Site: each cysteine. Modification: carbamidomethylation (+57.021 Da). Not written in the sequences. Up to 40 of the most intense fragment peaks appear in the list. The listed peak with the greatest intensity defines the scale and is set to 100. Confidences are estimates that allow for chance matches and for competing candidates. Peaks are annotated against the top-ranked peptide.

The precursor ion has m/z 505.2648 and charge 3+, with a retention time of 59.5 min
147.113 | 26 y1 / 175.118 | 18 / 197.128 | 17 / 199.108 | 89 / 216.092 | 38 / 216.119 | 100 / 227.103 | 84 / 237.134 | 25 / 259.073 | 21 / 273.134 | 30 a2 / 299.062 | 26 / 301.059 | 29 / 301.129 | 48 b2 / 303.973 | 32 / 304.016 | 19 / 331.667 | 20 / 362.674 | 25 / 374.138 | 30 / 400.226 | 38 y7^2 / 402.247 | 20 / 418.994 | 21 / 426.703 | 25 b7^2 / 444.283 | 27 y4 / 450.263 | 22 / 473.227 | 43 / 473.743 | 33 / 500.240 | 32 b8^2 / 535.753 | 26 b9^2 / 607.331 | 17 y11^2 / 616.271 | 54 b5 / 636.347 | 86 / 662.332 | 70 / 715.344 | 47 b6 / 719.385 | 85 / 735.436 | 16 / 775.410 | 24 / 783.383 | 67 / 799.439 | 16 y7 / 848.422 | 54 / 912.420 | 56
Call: HYSLDVHFAPTVK (high, 99%)
Modifications: none | Monoisotopic mass: 1512.7725 Da | Mass error: +0.0 ppm | Matched intensity: 25% | Bonds covered: 7 of 12 | Protein: Cell adhesion molecule 4 isoform X1 (cadm4, A0AC58HGB3) | Organism: Danio rerio | Precursor neutral mass: 1512.773 Da

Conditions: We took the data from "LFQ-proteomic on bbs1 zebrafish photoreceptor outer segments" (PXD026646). Derived from Danio rerio. The proteins were cleaved with trypsin. Fragmentation was carried out by HCD, with Q Exactive HF as the instrument.